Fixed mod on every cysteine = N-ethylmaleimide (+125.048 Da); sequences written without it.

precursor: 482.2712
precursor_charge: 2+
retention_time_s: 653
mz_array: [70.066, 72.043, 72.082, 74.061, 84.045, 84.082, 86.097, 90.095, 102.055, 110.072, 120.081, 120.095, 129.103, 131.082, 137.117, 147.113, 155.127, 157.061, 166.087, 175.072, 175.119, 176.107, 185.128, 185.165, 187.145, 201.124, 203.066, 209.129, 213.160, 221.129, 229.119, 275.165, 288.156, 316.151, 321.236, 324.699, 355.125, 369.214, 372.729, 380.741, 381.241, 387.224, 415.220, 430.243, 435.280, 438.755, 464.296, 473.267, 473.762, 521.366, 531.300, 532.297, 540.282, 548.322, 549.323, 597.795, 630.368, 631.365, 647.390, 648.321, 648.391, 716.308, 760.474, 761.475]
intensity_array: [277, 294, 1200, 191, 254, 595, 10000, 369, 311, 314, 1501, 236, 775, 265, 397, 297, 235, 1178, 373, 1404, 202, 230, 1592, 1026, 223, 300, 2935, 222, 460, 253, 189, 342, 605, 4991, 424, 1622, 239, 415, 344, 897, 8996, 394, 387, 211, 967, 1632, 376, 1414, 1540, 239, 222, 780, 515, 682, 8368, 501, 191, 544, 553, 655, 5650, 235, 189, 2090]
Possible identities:
* SDLVNNK[+8.0142]R[+10.0083] - 0.99
PTMs: a heavy SILAC label on K7 and a heavy SILAC label on R8 | Elemental formula: C26[13C]12H68N8[15N]6O14 | Error: +1.5 ppm | Backbone bonds with an ion: 7 of 7 | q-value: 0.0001 | Stretches of unproven order: none
Ions assigned: 72.082 = immonium V, 86.097 = immonium L/I, 175.072 = a2, 185.128 = y1, 185.165 = int(LV-CO), 201.124 = int(DL-CO), 203.066 = b2, 213.160 = int(LV), 229.119 = int(DL), 275.165 = y4²⁺, 288.156 = a3, 316.151 = b3, 321.236 = y2, 324.699 = y5²⁺, 372.729 = y6-NH3²⁺, 381.241 = y6²⁺, 387.224 = a4, 415.220 = b4, 430.243 = y7-NH3²⁺, 435.280 = y3, 438.755 = y7²⁺, 473.267 = p-H2O²⁺, 473.762 = p-NH3²⁺, 532.297 = y4-NH3, 549.323 = y4, 631.365 = y5-NH3, 648.391 = y5, 761.475 = y6

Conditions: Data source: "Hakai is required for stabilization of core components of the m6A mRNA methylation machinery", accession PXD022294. Taxonomy: Drosophila melanogaster. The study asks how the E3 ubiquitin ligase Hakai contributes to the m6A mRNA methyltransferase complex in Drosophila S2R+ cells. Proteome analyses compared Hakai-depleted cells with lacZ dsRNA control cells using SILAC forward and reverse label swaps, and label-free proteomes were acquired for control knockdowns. Sample conditions: strain: S2R+; material: cells; silac mix: Hakai knockdown (heavy) vs lacZ control knockdown (light), forward. Protease: trypsin. The instrument in this experiment was Q Exactive Plus; ions were fragmented by HCD.